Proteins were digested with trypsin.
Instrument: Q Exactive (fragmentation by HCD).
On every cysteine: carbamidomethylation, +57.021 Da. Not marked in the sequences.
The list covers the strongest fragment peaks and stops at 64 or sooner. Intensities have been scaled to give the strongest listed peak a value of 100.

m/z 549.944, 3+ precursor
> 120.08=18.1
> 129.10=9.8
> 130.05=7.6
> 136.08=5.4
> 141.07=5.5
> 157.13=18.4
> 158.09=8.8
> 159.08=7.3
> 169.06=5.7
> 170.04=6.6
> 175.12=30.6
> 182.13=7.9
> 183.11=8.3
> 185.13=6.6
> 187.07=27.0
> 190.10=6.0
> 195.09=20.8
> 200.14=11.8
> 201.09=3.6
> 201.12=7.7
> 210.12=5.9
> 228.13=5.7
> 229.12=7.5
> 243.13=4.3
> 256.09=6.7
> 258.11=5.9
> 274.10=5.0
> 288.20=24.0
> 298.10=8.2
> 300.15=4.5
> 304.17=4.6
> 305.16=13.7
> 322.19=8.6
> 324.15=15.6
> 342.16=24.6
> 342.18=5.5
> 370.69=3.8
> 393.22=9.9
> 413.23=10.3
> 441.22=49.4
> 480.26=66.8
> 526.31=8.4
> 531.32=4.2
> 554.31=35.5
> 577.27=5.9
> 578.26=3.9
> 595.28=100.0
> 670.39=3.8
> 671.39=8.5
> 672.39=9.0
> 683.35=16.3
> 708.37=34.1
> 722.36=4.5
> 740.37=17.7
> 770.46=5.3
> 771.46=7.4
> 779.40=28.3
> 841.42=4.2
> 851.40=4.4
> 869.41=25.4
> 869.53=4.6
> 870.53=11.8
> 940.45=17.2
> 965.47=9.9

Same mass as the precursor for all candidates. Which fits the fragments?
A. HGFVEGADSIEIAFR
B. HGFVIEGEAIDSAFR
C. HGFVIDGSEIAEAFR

Option B: HGFVIEGEAIDSAFR. Number of matched b and y ions: 6 for A, 18 for B and 7 for C.

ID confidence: 0.99
Peak identities: 120.08 Imm-F, 141.07 int(SA-H2O), 157.13 int(AI-CO), 158.09 y1-NH3, 159.08 int(SA), 169.06 int(EG-H2O), 175.12 y1, 185.13 int(AI), 187.07 int(EG), 195.09 b2, 201.09 int(EA), 201.12 int(ID-CO), 229.12 int(ID), 243.13 int(IE), 256.09 int(DSA-H2O), 258.11 int(GEA), 274.10 int(DSA), 300.15 int(IEG), 304.17 int(GFV), 305.16 y2-NH3, 322.19 y2, 324.15 b3-H2O, 342.16 b3, 342.18 b6 2+, 370.69 b7 2+, 393.22 y3, 413.23 a4, 441.22 b4, 480.26 y4, 526.31 a5, 554.31 b5, 577.27 y5-H2O, 578.26 y5-NH3, 595.28 y5, 683.35 b6, 708.37 y6, 722.36 b7-H2O, 740.37 b7, 779.40 y7, 841.42 a8, 851.40 b8-H2O, 869.41 b8, 940.45 b9, 965.47 y9